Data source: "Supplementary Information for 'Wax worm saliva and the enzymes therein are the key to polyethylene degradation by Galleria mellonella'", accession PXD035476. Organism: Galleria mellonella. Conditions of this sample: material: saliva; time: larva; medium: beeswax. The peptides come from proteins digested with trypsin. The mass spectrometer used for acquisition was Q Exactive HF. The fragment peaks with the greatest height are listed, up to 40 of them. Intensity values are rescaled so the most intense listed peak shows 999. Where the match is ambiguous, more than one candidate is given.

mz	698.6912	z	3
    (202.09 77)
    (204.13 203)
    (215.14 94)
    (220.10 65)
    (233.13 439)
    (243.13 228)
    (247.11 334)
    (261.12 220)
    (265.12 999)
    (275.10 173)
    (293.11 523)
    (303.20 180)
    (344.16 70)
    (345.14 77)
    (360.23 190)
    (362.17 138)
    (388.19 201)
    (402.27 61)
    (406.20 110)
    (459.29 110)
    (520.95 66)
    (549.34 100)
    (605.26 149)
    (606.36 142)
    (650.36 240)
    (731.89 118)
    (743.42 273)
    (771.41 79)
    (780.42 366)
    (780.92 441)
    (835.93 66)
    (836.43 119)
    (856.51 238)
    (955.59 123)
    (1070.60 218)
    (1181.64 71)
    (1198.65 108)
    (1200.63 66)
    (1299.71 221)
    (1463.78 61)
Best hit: unknown
Precursor neutral mass: 2093.052 Da